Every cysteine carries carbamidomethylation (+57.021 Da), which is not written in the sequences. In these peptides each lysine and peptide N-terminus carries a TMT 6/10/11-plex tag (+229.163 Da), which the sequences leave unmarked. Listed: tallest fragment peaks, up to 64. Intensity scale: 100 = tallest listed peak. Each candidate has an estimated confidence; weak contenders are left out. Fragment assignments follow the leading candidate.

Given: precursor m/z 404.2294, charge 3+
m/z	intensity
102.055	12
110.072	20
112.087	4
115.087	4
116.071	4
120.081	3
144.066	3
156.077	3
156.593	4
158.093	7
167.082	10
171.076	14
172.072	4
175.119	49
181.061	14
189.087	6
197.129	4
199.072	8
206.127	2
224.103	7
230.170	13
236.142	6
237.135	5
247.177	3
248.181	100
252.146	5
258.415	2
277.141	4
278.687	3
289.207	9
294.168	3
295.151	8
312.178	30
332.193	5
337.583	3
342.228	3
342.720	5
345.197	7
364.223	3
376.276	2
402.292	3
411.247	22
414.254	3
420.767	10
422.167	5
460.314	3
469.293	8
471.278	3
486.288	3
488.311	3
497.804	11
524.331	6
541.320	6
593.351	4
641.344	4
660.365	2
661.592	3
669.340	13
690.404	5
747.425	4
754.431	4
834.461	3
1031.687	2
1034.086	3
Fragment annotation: 175.12 is y1 +R | 312.18 is y2 +H | 156.59 is y2²⁺ | 158.09 is y1-NH3 | 294.17 is y2-H2O | 295.15 is y2-NH3 | 110.07 is imm H | 112.09 is imm R-NH3 | 230.17 is cleaved tag
Possible identities:
1. VGISPDTHR: medium

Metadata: The sample material stems from Mus musculus. Digestion protease: trypsin. The peptide ions were fragmented by HCD; the mass spectrometer was Q Exactive.